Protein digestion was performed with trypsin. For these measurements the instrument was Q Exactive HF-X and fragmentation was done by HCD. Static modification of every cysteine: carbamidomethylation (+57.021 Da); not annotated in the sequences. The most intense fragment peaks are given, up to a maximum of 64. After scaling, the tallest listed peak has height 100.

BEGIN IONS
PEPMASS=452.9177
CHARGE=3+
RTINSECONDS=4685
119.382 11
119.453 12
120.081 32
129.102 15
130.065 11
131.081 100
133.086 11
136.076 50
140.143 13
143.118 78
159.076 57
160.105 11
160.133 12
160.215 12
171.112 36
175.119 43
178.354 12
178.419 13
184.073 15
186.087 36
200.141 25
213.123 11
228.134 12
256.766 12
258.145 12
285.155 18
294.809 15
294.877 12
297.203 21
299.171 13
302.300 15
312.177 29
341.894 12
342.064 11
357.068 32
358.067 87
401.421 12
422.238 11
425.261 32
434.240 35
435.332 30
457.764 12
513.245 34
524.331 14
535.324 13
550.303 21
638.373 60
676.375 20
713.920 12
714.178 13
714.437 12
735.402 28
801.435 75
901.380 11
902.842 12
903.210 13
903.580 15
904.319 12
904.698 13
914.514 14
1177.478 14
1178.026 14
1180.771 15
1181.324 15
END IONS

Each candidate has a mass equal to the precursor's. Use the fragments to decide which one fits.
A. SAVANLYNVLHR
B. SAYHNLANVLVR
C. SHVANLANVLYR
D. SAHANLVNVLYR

A
Ion matches (b and y): 11 for A, 2 for B, 2 for C and 2 for D.

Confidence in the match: firm, 99%
Peak identities: {"y1": 175.119, "y2": 312.177, "y3": 425.261, "y4": 524.331, "y5": 638.373, "y6": 801.435, "y7": 914.514, "y7++": 457.764, "y9++": 550.303, "b2": 159.076, "b3": 258.145, "a2": 131.081, "int. VAN": 285.155, "int. ANL": 299.171, "immonium Y": 136.076}